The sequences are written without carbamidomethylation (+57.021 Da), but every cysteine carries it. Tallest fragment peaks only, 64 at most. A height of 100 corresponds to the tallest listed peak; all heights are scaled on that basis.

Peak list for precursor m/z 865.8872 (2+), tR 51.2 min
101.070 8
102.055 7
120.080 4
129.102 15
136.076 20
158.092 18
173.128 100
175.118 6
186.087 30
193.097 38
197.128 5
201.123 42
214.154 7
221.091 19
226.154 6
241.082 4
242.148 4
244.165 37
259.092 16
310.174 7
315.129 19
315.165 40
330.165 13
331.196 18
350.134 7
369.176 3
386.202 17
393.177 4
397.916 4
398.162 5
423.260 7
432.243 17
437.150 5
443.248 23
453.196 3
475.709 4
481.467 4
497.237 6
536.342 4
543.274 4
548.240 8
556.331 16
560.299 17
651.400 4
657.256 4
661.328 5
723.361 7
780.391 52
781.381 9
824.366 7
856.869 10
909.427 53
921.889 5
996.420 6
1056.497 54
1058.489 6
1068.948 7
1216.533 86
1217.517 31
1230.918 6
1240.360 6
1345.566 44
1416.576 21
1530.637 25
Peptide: TVNAECFEGYQTSPK
Probability: 0.99
Competing matches: none in contention
Modified residues: only the fixed ones; Error: -1.1 ppm; Bonds covered: 12 of 14; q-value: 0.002; Precursor neutral mass: 1729.760 Da
Fragment ions: 101.070 -> imm Q, 102.055 -> imm E, 120.080 -> imm F, 129.102 -> y1-H2O, 136.076 -> imm Y, 158.092 -> int. NA-CO, 173.128 -> a2, 186.087 -> int. NA, 193.097 -> int. GY-CO, 201.123 -> b2, 221.091 -> int. GY, 226.154 -> y2-H2O, 244.165 -> y2, 315.129 -> int. NAE, 315.165 -> b3, 331.196 -> y3, 350.134 -> int. EGY, 369.176 -> b4-NH3, 386.202 -> b4, 393.177 -> int. YQT, 432.243 -> y4, 437.150 -> int. ECF, 497.237 -> b5-H2O, 543.274 -> y5-NH3, 560.299 -> y5, 657.256 -> b6-H2O, 723.361 -> y6, 780.391 -> y7, 856.869 -> precursor-H2O++, 909.427 -> y8, 1056.497 -> y9, 1216.533 -> y10, 1345.566 -> y11, 1530.637 -> y13

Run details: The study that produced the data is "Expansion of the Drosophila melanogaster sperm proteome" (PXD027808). Species sampled: Drosophila melanogaster. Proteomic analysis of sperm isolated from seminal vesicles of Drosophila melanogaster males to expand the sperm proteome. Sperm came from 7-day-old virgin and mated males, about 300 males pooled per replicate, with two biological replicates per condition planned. The sample: strain: w1118; material: sperm from seminal vesicles; time: 7 days old; medium: cornmeal medium. Enzyme used for proteolysis: trypsin. MS/MS acquired on Q Exactive.